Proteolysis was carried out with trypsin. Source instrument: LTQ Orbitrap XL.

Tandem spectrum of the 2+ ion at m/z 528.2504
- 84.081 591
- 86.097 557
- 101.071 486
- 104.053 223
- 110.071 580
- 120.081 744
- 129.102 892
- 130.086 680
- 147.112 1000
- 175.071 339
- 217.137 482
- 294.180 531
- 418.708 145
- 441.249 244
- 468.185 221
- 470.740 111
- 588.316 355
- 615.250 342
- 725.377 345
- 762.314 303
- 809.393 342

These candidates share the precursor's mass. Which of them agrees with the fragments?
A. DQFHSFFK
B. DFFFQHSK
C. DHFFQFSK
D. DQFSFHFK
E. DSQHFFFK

Pick E, DSQHFFFK.

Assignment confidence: very high, 99%
Marked peaks: [(84.081, "imm K-NH3"), (101.071, "imm Q"), (110.071, "imm H"), (120.081, "imm F"), (129.102, "y1-H2O"), (130.086, "y1-NH3"), (147.112, "y1"), (175.071, "a2"), (294.180, "y2"), (418.708, "y6-NH3(2+)"), (441.249, "y3"), (468.185, "b4"), (470.740, "y7(2+)"), (588.316, "y4"), (615.250, "b5"), (725.377, "y5"), (762.314, "b6")]